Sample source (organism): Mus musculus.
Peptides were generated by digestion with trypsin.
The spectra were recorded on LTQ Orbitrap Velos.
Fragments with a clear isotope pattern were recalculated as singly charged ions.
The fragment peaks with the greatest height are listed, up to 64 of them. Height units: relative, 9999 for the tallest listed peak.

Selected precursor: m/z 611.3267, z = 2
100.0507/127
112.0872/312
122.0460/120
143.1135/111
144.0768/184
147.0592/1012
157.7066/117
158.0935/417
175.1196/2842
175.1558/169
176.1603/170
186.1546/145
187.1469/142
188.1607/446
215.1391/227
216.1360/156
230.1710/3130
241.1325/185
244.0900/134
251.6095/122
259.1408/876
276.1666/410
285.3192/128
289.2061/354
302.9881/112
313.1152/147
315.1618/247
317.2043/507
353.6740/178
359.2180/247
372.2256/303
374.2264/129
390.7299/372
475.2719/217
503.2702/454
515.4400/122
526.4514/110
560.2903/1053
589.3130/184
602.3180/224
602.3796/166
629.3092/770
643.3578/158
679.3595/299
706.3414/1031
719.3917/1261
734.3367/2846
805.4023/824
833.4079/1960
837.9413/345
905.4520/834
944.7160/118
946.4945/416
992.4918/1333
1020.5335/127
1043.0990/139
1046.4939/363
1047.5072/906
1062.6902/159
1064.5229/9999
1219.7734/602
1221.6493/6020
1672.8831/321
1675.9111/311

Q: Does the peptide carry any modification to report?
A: Yes, list a TMT 6/10/11-plex tag on the N-terminus and propionamide on C5.

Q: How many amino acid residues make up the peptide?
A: The peptide is 9 residues long.

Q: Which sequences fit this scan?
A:
1. [+229.1629]-SGEGC[+71.0371]VITR [almost certain, 99%]

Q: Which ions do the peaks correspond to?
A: imm. R-NH3 = 112.0872, y1-NH3 = 158.0935, y1 = 175.1196, tag ion = 230.1710, y2-NH3 = 259.1408, y2 = 276.1666, a1 = 289.2061, b1 = 317.2043, y3-NH3 = 372.2256, b2 = 374.2264, a3 = 475.2719, b3 = 503.2702, b4 = 560.2903, precursor-H2O++ = 602.3180, a5 = 706.3414, y6 = 719.3917, b5 = 734.3367, b6 = 833.4079, y8 = 905.4520, b7 = 946.4945, precursor = 1221.6493

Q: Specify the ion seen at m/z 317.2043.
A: The peak at m/z 317.2043 is assigned to b1, which represents the first residue (S), charge 1+.

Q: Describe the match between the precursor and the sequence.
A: The deviation from the calculated m/z of 611.3266 is +0.2 ppm.

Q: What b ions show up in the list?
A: b1, b2, b3, b4, b5, b6 and b7.